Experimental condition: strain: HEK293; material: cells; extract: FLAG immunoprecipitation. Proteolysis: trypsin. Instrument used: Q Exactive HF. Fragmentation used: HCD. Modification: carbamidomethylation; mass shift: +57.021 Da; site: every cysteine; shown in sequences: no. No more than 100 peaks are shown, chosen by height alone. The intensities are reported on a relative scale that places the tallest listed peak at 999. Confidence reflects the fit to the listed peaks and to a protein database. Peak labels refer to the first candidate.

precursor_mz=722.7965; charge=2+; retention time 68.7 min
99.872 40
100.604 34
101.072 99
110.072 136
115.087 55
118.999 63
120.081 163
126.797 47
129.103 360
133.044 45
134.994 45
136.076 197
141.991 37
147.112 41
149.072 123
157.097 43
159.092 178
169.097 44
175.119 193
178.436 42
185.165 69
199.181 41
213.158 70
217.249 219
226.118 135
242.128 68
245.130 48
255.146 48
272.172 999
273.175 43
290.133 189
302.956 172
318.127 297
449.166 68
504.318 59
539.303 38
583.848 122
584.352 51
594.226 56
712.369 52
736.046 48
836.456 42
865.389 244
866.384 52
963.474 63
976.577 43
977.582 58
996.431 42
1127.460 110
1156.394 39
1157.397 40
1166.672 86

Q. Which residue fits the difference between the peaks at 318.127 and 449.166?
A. Subtraction gives 131.039, which matches the residue mass of methionine (M) (131.040).

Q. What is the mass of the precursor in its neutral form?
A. First m/z − 1.00728, then × 2: 1443.578 Da.

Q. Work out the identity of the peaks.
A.
175.119: y1 +R
272.172: y2 +P
865.389: y7
996.431: y8 +M
1127.460: y9 +M
318.127: b2 +WM
449.166: b3 +M
255.146: y2-NH3
290.133: a2
594.226: int(PSYMD)
136.076: immonium Y
159.092: immonium W
273.175: y2 M+1

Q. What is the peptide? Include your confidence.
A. WMMMPSYMDPR
Probability: 0.99

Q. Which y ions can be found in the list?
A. y1, y2, y7, y8 and y9.

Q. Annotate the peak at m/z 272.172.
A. Assignment for m/z 272.172: y2, i.e. the last 2 residues (PR), charge 1+.